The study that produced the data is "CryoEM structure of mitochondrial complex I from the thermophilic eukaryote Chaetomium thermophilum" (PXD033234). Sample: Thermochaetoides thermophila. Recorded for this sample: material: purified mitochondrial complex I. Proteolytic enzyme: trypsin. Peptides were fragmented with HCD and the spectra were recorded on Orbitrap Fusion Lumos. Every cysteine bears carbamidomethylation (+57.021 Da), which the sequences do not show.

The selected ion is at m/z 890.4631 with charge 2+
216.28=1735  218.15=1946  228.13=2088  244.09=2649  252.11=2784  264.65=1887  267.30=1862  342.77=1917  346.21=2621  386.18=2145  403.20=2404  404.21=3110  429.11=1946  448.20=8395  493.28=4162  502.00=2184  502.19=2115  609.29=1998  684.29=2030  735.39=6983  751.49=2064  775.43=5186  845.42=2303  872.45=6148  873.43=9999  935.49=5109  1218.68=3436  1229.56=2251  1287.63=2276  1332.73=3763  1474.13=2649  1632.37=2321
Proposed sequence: YFHNGLINNTLFQAK
Match probability: 99%
Modifications: none
Molecular formula: C83H122N22O22
Monoisotopic mass: 1778.9104 Da
Error: +0.7 ppm
Share of listed intensity explained: 37%
Bonds covered: 7 of 14
Species: Chaetomium thermophilum
Fragment ions:
* 448.20 = b3
* 735.39 = y13++
* 935.49 = y8
* 493.28 = y4
* 1332.73 = y12
* 1218.68 = y11
* 346.21 = y3
* 845.42 = b7
* 218.15 = y2